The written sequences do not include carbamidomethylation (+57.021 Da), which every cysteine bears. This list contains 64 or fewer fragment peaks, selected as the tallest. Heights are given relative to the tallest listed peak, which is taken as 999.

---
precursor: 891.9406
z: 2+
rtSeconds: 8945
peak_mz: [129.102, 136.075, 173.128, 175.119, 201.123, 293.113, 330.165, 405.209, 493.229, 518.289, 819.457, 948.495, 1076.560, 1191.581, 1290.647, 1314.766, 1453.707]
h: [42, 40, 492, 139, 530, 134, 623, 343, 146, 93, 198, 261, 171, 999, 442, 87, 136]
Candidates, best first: {"SLEYVDQESTLITER": "99%"}
PTMs: none; Calculated mass: 1781.8683 Da; Explained intensity: 97%; Backbone bonds with an ion: 10 of 14; Taxon: Pseudomonas putida; Neutral mass: 1781.867 Da; Residues the ladder does not order: S1-L2, S9-L11, T13-E14
What each peak is: 1191.581: y10 | 330.165: b3 | 201.123: b2 | 173.128: a2 | 1290.647: y11 | 405.209: y3 | 948.495: y8 | 819.457: y7 | 1076.560: y9 | 493.229: b4 | 175.119: y1 | 1453.707: y12 | 293.113: int. EY | 518.289: y4 | 136.075: imm. Y

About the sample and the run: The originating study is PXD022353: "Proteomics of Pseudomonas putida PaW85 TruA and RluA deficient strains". In terms of species, the sample is from Pseudomonas putida KT2440. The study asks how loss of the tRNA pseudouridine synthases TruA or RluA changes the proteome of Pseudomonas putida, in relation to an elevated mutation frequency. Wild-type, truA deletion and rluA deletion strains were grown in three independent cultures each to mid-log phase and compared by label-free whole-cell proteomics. The sample: strain: PaW85 (KT2440 isogenic); material: whole cells; genotype: truA deletion; medium: M9 glucose + casamino acids; time: mid-log phase. Digested with trypsin. Acquisition was done on LTQ Orbitrap XL.